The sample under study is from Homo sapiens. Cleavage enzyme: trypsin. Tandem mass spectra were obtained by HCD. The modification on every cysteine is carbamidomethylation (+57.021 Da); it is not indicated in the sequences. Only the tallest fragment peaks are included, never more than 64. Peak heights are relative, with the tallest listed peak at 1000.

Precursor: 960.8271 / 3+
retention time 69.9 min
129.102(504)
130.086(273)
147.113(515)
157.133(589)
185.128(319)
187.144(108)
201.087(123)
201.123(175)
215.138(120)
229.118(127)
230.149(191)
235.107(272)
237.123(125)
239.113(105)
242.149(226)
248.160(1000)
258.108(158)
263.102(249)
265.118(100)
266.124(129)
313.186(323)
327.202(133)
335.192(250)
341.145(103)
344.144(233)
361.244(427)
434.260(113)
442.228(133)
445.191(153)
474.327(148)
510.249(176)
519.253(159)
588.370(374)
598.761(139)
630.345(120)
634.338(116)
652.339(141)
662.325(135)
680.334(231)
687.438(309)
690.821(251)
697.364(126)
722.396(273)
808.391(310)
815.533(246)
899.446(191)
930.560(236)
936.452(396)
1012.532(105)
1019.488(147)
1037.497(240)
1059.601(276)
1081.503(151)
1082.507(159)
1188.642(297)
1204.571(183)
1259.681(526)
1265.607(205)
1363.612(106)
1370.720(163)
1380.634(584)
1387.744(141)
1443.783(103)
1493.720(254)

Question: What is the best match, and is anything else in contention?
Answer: ALQETHQQTLDDLQAEEDKVNILTK
Posterior probability: 99%

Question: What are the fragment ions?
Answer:
  147.113 y1
  248.160 y2
  361.244 y3
  474.327 y4
  588.370 y5
  687.438 y6
  815.533 y7
  930.560 y8
  1059.601 y9
  1188.642 y10
  1259.681 y11
  630.345 y11++
  1387.744 y12
  899.446 y23+++
  185.128 b2
  313.186 b3
  442.228 b4
  680.334 b6
  808.391 b7
  936.452 b8
  1037.497 b9
  519.253 b9++
  1265.607 b11
  1380.634 b12
  690.821 b12++
  1493.720 b13
  129.102 y1-H2O
  130.086 y1-NH3
  230.149 y2-H2O
  1370.720 y12-NH3
  662.325 b6-H2O
  1019.488 b9-H2O
  510.249 b9-H2O++
  1363.612 b12-NH3
  157.133 a2
  652.339 a6
  187.144 int TL-CO
  201.087 int AE
  201.123 int LD-CO
  215.138 int TL
  229.118 int LD
  239.113 int TH
  242.149 int LQ
  258.108 int QE
  266.124 int HQ
  327.202 int VNI
  344.144 int LDD
  445.191 int TLDD